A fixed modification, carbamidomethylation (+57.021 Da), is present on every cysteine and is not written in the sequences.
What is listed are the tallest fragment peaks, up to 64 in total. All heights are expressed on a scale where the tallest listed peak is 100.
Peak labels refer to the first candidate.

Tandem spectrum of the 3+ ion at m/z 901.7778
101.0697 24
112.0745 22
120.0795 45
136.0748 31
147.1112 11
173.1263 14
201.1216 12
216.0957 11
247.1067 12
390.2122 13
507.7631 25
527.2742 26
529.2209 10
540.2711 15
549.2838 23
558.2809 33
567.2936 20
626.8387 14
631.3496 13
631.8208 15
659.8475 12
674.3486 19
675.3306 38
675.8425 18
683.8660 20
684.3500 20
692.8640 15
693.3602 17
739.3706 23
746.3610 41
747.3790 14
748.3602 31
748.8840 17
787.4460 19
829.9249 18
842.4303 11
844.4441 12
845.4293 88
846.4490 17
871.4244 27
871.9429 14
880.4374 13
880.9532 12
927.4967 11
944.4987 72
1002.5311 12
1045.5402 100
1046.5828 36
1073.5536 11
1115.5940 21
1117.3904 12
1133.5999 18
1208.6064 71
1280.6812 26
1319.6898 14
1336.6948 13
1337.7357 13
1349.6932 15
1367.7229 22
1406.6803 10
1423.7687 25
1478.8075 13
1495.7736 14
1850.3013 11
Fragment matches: 147.1112 is y1 +K, 631.3496 is y6, 746.3610 is y7 +D, 845.4293 is y8 +V, 944.4987 is y9 +V, 1045.5402 is y10 +T, 1208.6064 is y11 +Y, 1336.6948 is y12 +Q, 390.2122 is b3 +[+42.0106]-PIH, 527.2742 is b4 +H, 674.3486 is b5 +F, 844.4441 is b7 +LG, 567.2936 is b10^2 +TST, 684.3500 is b12^2 +FS, 748.3602 is b13^2 +Q, 880.4374 is b15^2 +YT, 201.1216 is y2-NH3, 659.8475 is y12-H2O^2, 1406.6803 is y13-NH3, 927.4967 is b8-H2O, 507.7631 is b9-H2O^2, 558.2809 is b10-H2O^2, 631.8208 is b11-H2O^2, 675.3306 is b12-H2O^2, 739.3706 is b13-H2O^2, 871.4244 is b15-H2O^2, 112.0745 is a1, 216.0957 is int(SQ), 101.0697 is immonium Q, 120.0795 is immonium F, 136.0748 is immonium Y
Rank 1: [+42.0106]-PIHHFLGTSTFSQYTVVDENAVAK [0.99]
Modified residues: acetylation on the N-terminus | Elemental formula: C123H183N31O38 | Theoretical neutral mass: 2702.3340 Da | Precursor mass error: -8.3 ppm | Bonds covered: 13 of 23 | Protein: All-trans-retinol dehydrogenase [NAD(+)] ADH1B (ADH1B, P00325) | Protein's organism: Homo sapiens | Precursor neutral mass: 2702.312 Da

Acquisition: The material is from Homo sapiens. Protein digestion was performed with trypsin. Which fragmentation method? HCD.